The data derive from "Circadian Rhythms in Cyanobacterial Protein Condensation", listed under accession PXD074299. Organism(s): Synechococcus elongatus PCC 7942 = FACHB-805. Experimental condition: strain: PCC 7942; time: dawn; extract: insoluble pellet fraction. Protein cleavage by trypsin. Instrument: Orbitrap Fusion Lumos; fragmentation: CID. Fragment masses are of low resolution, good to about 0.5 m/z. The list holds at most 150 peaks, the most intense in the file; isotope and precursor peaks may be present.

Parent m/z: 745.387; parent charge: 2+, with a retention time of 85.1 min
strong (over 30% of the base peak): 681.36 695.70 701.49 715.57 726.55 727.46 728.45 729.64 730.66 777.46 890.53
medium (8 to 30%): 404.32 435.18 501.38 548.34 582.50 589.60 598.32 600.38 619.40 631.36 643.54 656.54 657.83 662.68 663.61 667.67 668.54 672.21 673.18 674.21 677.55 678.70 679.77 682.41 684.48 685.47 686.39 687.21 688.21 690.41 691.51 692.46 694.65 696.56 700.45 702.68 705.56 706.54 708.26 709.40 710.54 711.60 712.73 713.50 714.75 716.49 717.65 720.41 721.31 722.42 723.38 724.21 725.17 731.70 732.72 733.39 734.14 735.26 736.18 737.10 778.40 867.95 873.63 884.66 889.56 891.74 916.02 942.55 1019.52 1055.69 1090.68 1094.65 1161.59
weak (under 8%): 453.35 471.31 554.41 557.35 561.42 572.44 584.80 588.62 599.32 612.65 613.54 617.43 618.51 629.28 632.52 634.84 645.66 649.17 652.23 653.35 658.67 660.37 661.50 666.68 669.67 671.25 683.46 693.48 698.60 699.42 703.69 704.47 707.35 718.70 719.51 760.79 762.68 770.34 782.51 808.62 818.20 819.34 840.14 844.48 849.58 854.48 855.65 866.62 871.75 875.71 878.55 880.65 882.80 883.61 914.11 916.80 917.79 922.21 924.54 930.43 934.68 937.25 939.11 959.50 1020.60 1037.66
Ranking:
* TGGIAAELSAAIMER (0.99)
Formula: C62H108N18O22S | Calculated mass: 1488.7606 Da | Share of listed intensity explained: 14% | Precursor neutral mass: 1488.759 Da
Interpreted peaks:
- y3+, 435.18
- b6-H2O+, 453.35
- b6+, 471.31
- y4+, 548.34
- b7+, 600.38
- y5+, 619.40
- y6+, 690.41
- b8+, 713.50
- y7+, 777.46
- y7+ isotope, 778.40
- b9-H2O+, 782.51
- y8+, 890.53
- b11-H2O+, 924.54
- b11+, 942.55
- y9+, 1019.52
- y9+ isotope, 1020.60
- b12-H2O+, 1037.66
- b12+, 1055.69
- y10+, 1090.68
- y11+, 1161.59